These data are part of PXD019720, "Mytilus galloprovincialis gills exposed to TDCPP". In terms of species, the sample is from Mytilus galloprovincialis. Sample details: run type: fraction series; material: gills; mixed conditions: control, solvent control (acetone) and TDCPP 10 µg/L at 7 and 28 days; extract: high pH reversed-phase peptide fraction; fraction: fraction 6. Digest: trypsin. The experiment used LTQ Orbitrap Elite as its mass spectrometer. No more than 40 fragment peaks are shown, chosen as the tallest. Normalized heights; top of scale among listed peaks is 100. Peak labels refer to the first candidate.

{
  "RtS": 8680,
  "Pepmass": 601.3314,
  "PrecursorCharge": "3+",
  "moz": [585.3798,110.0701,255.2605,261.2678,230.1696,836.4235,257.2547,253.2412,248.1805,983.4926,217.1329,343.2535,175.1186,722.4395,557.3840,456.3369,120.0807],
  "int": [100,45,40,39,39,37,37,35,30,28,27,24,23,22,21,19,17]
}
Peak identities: 585.3798 (b3); 110.0701 (imm H); 230.1696 (whole tag); 836.4235 (y7); 983.4926 (y8); 343.2535 (b1); 175.1186 (y1); 722.4395 (b4); 557.3840 (a3); 456.3369 (b2); 120.0807 (imm F)
Candidate: [+229.1629]-LLEHPFFQADLSR
Reliability: near certain, 99%
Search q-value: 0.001
From protein: Mitogen-activated protein kinase kinase kinase kinase 3 (MGAL_10B049244, A0A8B6GB19)
Protein positions: 307-319
Taxon: Mytilus galloprovincialis
Neutral mass: 1800.972 Da
Order not shown by the fragments: F7-S12